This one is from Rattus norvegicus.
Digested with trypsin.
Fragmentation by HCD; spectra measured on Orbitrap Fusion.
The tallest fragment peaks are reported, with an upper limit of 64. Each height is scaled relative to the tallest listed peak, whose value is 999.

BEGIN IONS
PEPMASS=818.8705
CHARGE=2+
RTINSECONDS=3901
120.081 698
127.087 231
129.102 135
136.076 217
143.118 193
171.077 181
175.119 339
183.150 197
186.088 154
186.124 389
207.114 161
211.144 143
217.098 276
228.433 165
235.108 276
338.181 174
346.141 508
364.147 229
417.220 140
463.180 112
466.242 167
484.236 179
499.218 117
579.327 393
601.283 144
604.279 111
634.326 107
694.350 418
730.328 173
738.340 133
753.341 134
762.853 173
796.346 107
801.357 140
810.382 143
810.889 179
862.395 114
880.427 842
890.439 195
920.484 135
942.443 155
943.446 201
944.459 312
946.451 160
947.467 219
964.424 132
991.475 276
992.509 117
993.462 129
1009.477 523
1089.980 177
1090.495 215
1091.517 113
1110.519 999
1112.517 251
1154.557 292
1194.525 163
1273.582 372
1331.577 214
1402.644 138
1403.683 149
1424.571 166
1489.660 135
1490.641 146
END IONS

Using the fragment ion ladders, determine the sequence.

Charge 2+ and m/z 818.8705 put the neutral mass of the precursor at 1635.726 Da.

Beginning at water plus a proton (19.018), read the y ions from the C-terminus:
y1 175.119: +156.101 = R
y2 338.181: +163.062 = Y
y3 466.242: +128.061 = Q
y4 579.327: +113.085 = L/I
y5 694.350: +115.023 = D
y6 880.427: +186.077 = W
y7 1009.477: +129.050 = E
y8 1110.519: +101.042 = T
y9 1273.582: +163.063 = Y
y10 1402.644: +129.062 = E
y11 1489.660: +87.016 = S
Delta (MH+ - last y): 147.07 = F

Reading the b ions from the N-terminus, with a proton (1.007) as the start:
b2 235.108: +234.101 = a mass that would fit A + Y, or F + S, or H + P
b3 364.147: +129.039 = E

The spectrum matches FSEYTEWDLQYR, whose calculated mass is 1635.721 Da. The mass differences alone cannot distinguish L from I.

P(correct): 99%
Fragment ions:
  120.08 immonium F
  136.08 immonium Y
  175.12 y1
  207.11 a2
  217.10 b2-18
  235.11 b2
  338.18 y2
  346.14 b3-18
  364.15 b3
  466.24 y3
  579.33 y4
  694.35 y5
  880.43 y6
  991.48 y7-18
  1009.48 y7
  1110.52 y8
  1273.58 y9
  1402.64 y10
  1489.66 y11